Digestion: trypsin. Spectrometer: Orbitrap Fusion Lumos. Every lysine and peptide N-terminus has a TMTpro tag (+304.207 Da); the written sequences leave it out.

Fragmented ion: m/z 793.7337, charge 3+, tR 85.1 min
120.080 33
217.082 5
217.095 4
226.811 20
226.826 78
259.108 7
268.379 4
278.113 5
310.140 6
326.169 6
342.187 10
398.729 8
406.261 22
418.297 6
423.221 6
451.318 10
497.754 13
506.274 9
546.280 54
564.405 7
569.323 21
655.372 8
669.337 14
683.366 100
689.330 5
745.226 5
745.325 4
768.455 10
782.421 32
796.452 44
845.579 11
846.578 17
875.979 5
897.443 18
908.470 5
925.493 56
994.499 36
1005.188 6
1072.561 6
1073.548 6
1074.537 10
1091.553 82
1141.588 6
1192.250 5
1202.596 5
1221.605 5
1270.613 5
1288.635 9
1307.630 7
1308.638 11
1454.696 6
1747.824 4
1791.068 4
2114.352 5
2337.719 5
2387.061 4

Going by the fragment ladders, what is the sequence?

Precursor at m/z 793.7337 and 3+, hence neutral mass 2378.179 Da.

y series, read from the C-terminus, beginning at water plus a proton (19.018):
y ion 506.274: +487.256 = an unassigned stretch
y ion 669.337: +163.063 = Y
y ion 782.421: +113.084 = L/I
y ion 897.443: +115.022 = D
y ion 994.499: +97.056 = P
y ion 1091.553: +97.054 = P
y ion 1307.630: +216.077 = a gap, perhaps C + L/I, or D + T, or E + S
y ion 1454.696: +147.066 = F
Final y -> MH+: 924.49 = an unassigned stretch

The b-ion series, read from the N-terminus, with a start of 1.007 (one proton):
b1 406.261: +405.254 = T with the terminal +304.21
b2 569.323: +163.062 = Y
b3 683.366: +114.043 = N
b4 796.452: +113.086 = L/I
b5 925.493: +129.041 = E
b6 1072.561: +147.068 = F
b8 1288.635: +216.074 = a gap, perhaps C + L/I, or D + T, or E + S

From these steps alone: TYNLEF(216.074 Da)PPDLY(487.256 Da). Read L as L or I.

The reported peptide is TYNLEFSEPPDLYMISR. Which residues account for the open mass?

Gap 216.074 -> SE (216.075)
Gap 487.256 -> MISR (487.258)
Calculated mass 2378.179 Da; observed 2378.179 Da.

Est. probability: 99%
Peaks accounted for: Imm-F 120.080, internal-SE 217.082, internal-YN 278.113, internal-PPD 310.140, y5-H2O++ 326.169, b1 406.261, internal-PPDL 423.221, y8++ 497.754, y4 506.274, y9++ 546.280, b2 569.323, a3 655.372, y5 669.337, b3 683.366, a4 768.455, y6 782.421, b4 796.452, y7 897.443, b5-NH3 908.470, b5 925.493, y8 994.499, b6 1072.561, y9-H2O 1073.548, y9 1091.553, b7-H2O 1141.588, b8-H2O 1270.613, b8 1288.635, y11 1307.630, y11 M+1 1308.638, y12 1454.696